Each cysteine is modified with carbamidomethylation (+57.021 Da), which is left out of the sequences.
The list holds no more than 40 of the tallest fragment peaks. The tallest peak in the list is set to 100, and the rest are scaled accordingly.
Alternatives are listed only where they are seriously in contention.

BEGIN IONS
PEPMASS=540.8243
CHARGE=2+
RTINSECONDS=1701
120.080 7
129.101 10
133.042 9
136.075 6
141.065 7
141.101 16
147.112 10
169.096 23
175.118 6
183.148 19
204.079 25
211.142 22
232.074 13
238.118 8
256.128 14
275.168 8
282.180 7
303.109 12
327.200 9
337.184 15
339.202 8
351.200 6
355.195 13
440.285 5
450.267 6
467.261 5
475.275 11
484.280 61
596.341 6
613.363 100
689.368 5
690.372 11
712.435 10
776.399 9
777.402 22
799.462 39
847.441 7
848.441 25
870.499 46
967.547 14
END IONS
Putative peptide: LPASVPLQQK
Confidence: confident
Modifications: none
Monoisotopic mass: 1079.6339 Da
Mass error: +0.1 ppm
Bond coverage: 7 of 9
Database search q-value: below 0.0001
Measured neutral mass: 1079.634 Da
Stretches of unproven order: P6-Q8
Assignments:
147.11 y_1
275.17 y_2
613.36 y_5
712.44 y_6
799.46 y_7
870.50 y_8
967.55 y_9
484.28 y_9^2
211.14 b_2
282.18 b_3
129.10 y_1-H2O
596.34 y_5-NH3
475.28 y_9-H2O^2
351.20 b_4-H2O
450.27 b_5-H2O
183.15 a_2
141.10 internal PA-CO
169.10 internal PA
238.12 internal PAS-H2O
256.13 internal PAS
339.20 internal PLQ
355.20 internal PASV
467.26 internal PLQQ

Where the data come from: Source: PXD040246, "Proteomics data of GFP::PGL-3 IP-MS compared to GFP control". The sample analysed here came from Caenorhabditis elegans. The sample: material: embryos; treatment: heat stress (26 °C); extract: GFP-Trap immunoprecipitation. Enzyme: trypsin. The instrument in this experiment was Orbitrap Exploris 480; ions were fragmented by HCD.